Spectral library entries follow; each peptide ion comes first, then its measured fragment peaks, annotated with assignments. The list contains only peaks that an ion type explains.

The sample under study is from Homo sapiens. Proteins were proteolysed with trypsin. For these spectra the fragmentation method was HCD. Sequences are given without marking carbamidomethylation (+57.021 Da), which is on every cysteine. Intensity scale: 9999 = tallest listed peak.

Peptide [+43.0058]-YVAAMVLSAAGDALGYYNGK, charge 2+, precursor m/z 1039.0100
129.103 [391] [y(1)-18] 136.077 [874] [Imm-Y] 179.081 [515] [a(1)] 186.124 [392] [y(2)-18] 204.135 [686] [y(2)]
207.078 [893] [b(1)] 301.151 [778] [y(3)-17] 306.146 [2685] [b(2)] 318.179 [912] [y(3)] 377.182 [5063] [b(3)]
448.221 [9999] [b(4)] 464.215 [897] [y(4)-17] 481.242 [2344] [y(4)] 579.265 [5493] [b(5)] 678.333 [3606] [b(6)]
701.331 [2269] [y(6)] 885.449 [884] [y(8)] 1057.510 [742] [y(10)] 1128.552 [727] [y(11)]
Est. probability: 0.99

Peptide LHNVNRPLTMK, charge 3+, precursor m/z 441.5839
110.072 [3008] [Imm-H] 129.102 [2981] [y(1)-18] 130.086 [2695] [y(1)-17] 147.113 [2973] [y(1)] 186.124 [1115] [internal NV-28]
214.118 [380] [internal NV] 223.155 [2041] [a(2)] 251.150 [6782] [b(2)] 252.109 [855] [internal HN] 278.153 [919] [y(2)]
365.193 [669] [b(3)] 367.706 [465] [b(6)(2+)] 379.202 [547] [y(3)] 403.889 [9999] [y(10)(3+)] 416.232 [373] [b(7)(2+)]
430.240 [1185] [y(7)(2+)] 435.580 [337] [precursor-18(3+)] 435.910 [462] [precursor-17(3+)] 472.776 [635] [b(8)(2+)] 479.779 [1376] [y(8)(2+)]
484.264 [664] [internal NVNR] 514.294 [895] [b(9)-18(2+)] 523.299 [1566] [b(9)(2+)] 527.794 [468] [y(9)-18(2+)] 528.290 [742] [y(9)-17(2+)]
536.800 [8432] [y(9)(2+)] 579.813 [304] [b(10)-18(2+)] 588.823 [344] [b(10)(2+)] 589.335 [1031] [y(5)] 596.821 [426] [y(10)-17(2+)]
605.330 [3215] [y(10)(2+)] 859.480 [1196] [y(7)] 958.551 [453] [y(8)] 1027.582 [287] [b(9)-18] 1072.592 [397] [y(9)]
Est. probability: 0.99

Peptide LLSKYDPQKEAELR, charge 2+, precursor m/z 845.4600
101.072 [110] [Imm-Q] 102.056 [132] [Imm-E] 136.076 [497] [Imm-Y] 158.093 [271] [y(1)-17] 175.119 [1266] [y(1)]
198.124 [932] [internal PQ-28] 199.181 [1944] [a(2)] 201.124 [122] [internal LS] 216.135 [3591] [internal SK] 226.119 [614] [internal PQ]
227.176 [1044] [b(2)] 271.177 [112] [y(2)-17] 288.204 [2312] [y(2)] 354.214 [328] [internal PQK] 361.188 [425] [internal SKY-18]
379.200 [330] [internal SKY] 407.192 [373] [internal KYD] 483.257 [123] [internal PQKE] 485.771 [672] [y(8)(2+)] 488.286 [921] [y(4)]
492.283 [120] [internal LSKY] 494.226 [956] [internal SKYD] 577.370 [110] [a(5)] 587.358 [552] [b(5)-18] 605.370 [522] [b(5)]
617.328 [559] [y(5)] 624.818 [124] [y(10)(2+)] 683.336 [348] [internal PQKEAE] 688.861 [417] [y(11)(2+)] 720.393 [753] [b(6)]
732.378 [843] [y(12)(2+)] 745.424 [740] [y(6)] 856.461 [113] [y(7)-17] 873.479 [156] [y(7)] 953.510 [715] [y(8)-17]
970.534 [9999] [y(8)] 1068.542 [301] [y(9)-17] 1085.561 [1444] [y(9)] 1248.629 [1138] [y(10)] 1463.753 [408] [y(12)]
Est. probability: 0.99

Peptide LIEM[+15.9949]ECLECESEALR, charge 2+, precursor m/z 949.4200
102.055 [1210] [Imm-E] 175.119 [5219] [y(1)] 199.181 [9999] [a(2)] 215.139 [1169] [internal IE-28] 227.175 [4377] [b(2)]
243.134 [1673] [internal IE] 259.074 [4135] [internal EM[+15.9949]-18] 272.069 [541] [internal EC-18] 277.085 [3630] [internal EM[+15.9949]] 288.202 [2387] [y(2)]
290.080 [1200] [internal EC] 356.219 [1824] [b(3)] 359.240 [3552] [y(3)] 388.117 [2368] [internal EM[+15.9949]E-18] 390.171 [983] [internal IEM[+15.9949]]
403.162 [825] [internal ECL] 406.125 [975] [internal EM[+15.9949]E] 437.114 [1092] [internal M[+15.9949]EC] 488.281 [1446] [y(4)] 575.313 [5478] [y(5)]
704.363 [2563] [y(6)] 864.387 [8529] [y(7)] 975.424 [1814] [y(8)-18] 993.432 [9193] [y(8)] 1106.514 [5746] [y(9)]
1266.547 [5131] [y(10)] 1377.567 [604] [y(11)-18] 1395.599 [3645] [y(11)]
Est. probability: 0.99